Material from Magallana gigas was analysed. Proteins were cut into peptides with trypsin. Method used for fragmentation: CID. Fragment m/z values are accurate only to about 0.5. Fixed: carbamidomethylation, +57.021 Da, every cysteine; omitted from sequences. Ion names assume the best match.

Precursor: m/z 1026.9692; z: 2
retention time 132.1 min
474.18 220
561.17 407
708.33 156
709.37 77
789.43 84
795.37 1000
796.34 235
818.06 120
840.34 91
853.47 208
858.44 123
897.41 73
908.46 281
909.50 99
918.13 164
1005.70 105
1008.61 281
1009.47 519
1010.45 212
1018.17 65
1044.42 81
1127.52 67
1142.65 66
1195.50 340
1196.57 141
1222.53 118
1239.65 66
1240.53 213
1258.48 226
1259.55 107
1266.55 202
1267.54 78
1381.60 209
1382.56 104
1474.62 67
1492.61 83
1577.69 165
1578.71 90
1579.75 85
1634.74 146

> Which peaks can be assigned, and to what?
474.18,y4
561.17,y5 +S
708.33,y6 +F
795.37,y7 +S
908.46,y8 +I
1009.47,y9 +T
1195.50,y10 +W
1266.55,y11 +A
1381.60,y12 +D
1577.69,y14 +PV
789.43,y14^2
1634.74,y15 +G
818.06,y15^2
853.47,y16^2 +A
918.13,y17^2 +E
858.44,b9
1044.42,b10 +W
1258.48,b12 +TI
1492.61,b14 +SF
840.34,b9-H2O
1127.52,b11-H2O
1240.53,b12-H2O
1474.62,b14-H2O
1018.17,parent-H2O^2
709.37,y6 iso1
796.34,y7 iso1
909.50,y8 iso1
1010.45,y9 iso1
1196.57,y10 iso1
1259.55,b12 iso1
1267.54,y11 iso1
1382.56,y12 iso1
1578.71,y14 iso1

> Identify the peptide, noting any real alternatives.
SMEAGPVDAWTISFSPDSR (confidence 0.99)

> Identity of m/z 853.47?
m/z 853.47 represents y16^2, namely the last 16 residues (AGPVDAWTISFSPDSR), charge 2+.